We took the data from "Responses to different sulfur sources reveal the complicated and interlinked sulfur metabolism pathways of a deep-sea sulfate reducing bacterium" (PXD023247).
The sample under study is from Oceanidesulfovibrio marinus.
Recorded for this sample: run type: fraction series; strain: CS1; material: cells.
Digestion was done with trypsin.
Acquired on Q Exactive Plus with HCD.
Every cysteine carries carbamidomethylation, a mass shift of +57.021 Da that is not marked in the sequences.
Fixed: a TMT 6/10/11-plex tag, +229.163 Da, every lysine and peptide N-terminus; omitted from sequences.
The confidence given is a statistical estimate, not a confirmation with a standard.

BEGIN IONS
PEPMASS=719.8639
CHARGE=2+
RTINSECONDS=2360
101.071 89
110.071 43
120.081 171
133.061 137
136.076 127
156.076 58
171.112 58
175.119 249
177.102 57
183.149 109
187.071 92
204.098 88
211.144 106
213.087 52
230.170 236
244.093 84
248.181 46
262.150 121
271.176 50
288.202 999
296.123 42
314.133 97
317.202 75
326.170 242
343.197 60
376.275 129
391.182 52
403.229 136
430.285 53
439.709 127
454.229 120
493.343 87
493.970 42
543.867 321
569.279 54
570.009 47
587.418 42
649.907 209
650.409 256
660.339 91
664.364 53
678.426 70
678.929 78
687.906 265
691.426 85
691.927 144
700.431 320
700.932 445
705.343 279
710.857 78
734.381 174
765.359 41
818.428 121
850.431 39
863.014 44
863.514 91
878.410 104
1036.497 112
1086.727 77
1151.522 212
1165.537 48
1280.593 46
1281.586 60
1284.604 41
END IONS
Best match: SICDLW[+31.9898]DLR
ID confidence: fairly confident
Close rivals: nothing close
Explained intensity: 34% | Cleavages seen: 7 of 8 | Measured neutral mass: 1437.713 Da
Explained peaks: 288.202 = y2, 705.343 = b4, 175.119 = y1, 230.170 = intact tag, 1151.522 = b7, 734.381 = y5, 403.229 = y3, 818.428 = b5, 1036.497 = b6, 710.857 = prec-H2O^2, 317.202 = b1, 430.285 = b2, 271.176 = y2-NH3